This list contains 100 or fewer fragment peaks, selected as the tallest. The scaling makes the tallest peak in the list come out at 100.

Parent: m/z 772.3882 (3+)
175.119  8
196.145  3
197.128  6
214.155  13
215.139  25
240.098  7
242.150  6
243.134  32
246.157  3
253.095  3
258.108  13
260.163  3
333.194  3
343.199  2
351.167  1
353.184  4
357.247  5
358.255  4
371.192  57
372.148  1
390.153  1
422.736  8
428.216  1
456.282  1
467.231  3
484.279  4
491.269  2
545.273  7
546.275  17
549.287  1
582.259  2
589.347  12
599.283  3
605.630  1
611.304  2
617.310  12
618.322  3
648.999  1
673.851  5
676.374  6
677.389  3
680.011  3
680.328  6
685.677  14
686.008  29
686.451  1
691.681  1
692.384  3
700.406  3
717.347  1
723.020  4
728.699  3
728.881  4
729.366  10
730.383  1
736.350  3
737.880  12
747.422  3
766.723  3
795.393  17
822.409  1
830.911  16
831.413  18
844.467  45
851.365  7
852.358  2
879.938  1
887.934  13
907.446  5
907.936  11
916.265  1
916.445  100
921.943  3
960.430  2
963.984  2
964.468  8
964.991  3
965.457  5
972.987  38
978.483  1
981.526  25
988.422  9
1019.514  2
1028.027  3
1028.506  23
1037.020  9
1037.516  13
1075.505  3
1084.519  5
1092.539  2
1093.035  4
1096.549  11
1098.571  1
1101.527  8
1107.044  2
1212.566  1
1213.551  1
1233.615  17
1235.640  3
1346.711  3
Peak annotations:
mz,ion
175.119,y1
214.155,internal QI-CO
215.139,a2
240.098,internal EQ-H2O
242.150,internal QI
243.134,b2
246.157,y2
253.095,internal HD
258.108,internal EQ
343.199,a3
353.184,b3-H2O
371.192,b3
390.153,internal HDH
422.736,y8++
428.216,internal EQIG
456.282,a4
484.279,b4
491.269,y9++
589.347,y5
617.310,y11++
673.851,y12++
676.374,y6
691.681,y19+++
728.881,y13-H2O++
729.366,y13-NH3++
730.383,y7-NH3
736.350,b13++
737.880,y13++
747.422,y7
795.393,y14++
830.911,y15++
831.413,y15++ 13C
844.467,y8
887.934,y16++
907.446,y17-H2O++
907.936,y17-NH3++
916.445,y17++
963.984,y18-H2O++
964.468,y18-NH3++
972.987,y18++
981.526,y9
1028.506,y19-NH3++
1037.020,y19++
1037.516,y19++ 13C
1092.539,y20-H2O++
1093.035,y20-NH3++
1096.549,y10
1101.527,y20++
1233.615,y11
Candidates:
1) IEQIGNADQIHDHPASPFVAR: 99%
Chemical formula: C101H155N31O32; Calculated monoisotopic mass: 2314.1454 Da; Error: -1.2 ppm; Explained intensity: 76%; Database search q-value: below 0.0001; Protein: Sulfate ABC transporter, ATPase subunit (Pden_1797, A1B300); Protein's organism: Paracoccus denitrificans; Measured neutral mass: 2314.143 Da; Residues whose order the peaks leave open: P17-V19

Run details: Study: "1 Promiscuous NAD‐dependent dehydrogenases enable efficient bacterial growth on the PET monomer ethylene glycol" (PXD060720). The sample derives from Paracoccus denitrificans SD1. The sample: material: cells. Peptides were generated by digestion with trypsin. Spectra were recorded on Orbitrap Exploris 480 using HCD fragmentation.